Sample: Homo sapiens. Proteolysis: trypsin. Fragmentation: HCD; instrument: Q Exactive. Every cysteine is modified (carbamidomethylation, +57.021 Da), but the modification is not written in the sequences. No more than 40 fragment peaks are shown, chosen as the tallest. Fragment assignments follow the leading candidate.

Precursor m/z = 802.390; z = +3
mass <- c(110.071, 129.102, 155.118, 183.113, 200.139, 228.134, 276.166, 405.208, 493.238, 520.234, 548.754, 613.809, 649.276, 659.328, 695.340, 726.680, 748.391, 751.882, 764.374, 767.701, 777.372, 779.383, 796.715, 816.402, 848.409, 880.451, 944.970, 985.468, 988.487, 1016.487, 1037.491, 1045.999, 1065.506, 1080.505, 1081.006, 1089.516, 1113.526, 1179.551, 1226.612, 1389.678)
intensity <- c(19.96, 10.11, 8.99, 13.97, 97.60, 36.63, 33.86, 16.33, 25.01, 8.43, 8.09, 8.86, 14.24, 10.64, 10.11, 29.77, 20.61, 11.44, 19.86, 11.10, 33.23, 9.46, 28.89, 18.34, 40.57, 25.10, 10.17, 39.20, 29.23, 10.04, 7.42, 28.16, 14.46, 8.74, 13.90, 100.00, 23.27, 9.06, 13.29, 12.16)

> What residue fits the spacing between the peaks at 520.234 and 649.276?
The gap is 129.042, which matches glutamate (E), residue mass 129.043.

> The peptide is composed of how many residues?
20 residues in total.

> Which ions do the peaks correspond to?
| m/z | ion |
|---|---|
| 276.17 | y2 +TR |
| 405.21 | y3 +E |
| 520.23 | y4 +D |
| 649.28 | y5 +E |
| 777.37 | y6 +K |
| 848.41 | y7 +A |
| 985.47 | y8 +H |
| 493.24 | y8^2+ |
| 1113.53 | y9 +Q |
| 1226.61 | y10 +I |
| 613.81 | y10^2+ |
| 1389.68 | y11 +Y |
| 695.34 | y11^2+ |
| 751.88 | y12^2+ +L |
| 816.40 | y13^2+ +E |
| 880.45 | y14^2+ +K |
| 944.97 | y15^2+ +E |
| 988.49 | y16^2+ +S |
| 1046.00 | y17^2+ +D |
| 1089.52 | y18^2+ +S |
| 726.68 | y18^3+ |
| 764.37 | y19^3+ +L |
| 228.13 | b2 +NL |
| 1016.49 | b9 |
| 1179.55 | b10 +Y |
| 779.38 | b13^2+ +IQH |
| 1065.51 | b18^2+ |
| 548.75 | y9-NH3^2+ |
| 1037.49 | y17-NH3^2+ |
| 1080.51 | y18-H2O^2+ |
| 1081.01 | y18-NH3^2+ |
| 200.14 | a2 |
| 796.72 | parent-NH3^3+ |
| 110.07 | Imm-H |

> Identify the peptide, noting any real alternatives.
NLSDSEKELYIQHAKEDETR 99%